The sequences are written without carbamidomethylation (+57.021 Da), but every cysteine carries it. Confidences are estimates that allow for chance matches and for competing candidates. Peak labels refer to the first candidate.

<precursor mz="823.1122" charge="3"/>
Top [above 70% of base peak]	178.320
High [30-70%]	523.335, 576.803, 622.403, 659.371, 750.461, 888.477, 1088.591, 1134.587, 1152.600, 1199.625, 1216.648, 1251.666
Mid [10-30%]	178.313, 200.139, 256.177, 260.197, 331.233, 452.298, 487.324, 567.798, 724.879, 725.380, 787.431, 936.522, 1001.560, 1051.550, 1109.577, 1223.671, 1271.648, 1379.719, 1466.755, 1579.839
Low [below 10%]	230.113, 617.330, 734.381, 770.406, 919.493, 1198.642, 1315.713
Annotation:
622.403,b6+
888.477,y9+
1088.591,y11+
1251.666,b12+
1216.648,y12+
1134.587,b11-H2O+
1152.600,b11+
523.335,b5+
1199.625,y12-NH3+
750.461,b7+
576.803,b11++
659.371,y7+
1051.550,b10+
1001.560,y10+
260.197,y2+
331.233,y3+
487.324,y5+
936.522,b9+
452.298,b4+
567.798,b11-H2O++
1379.719,b13+
1223.671,a12+
256.177,b2+
200.139,internal AK
1579.839,b15+
725.380,b14-H2O++ iso1
787.431,y8+
1466.755,b14+
724.879,b14-H2O++
230.113,internal TQ
1198.642,y12-H2O+
1315.713,y13+
770.406,y8-NH3+
919.493,b9-NH3+
617.330,b12-H2O++
Interpretation: RVPVAVQGEDTVQSLTQGDGVAKL, confident
Mods: none
Chemical formula: C105H179N31O37
Calculated mass: 2466.3078 Da
Mass error: +2.8 ppm
Matched intensity: 86%
Bonds covered: 17 of 23
Protein: Complement C3 (C3, P01024)
Taxon: Homo sapiens

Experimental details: The material is from Homo sapiens. Protein cleavage by chymotrypsin. Dissociation method: HCD.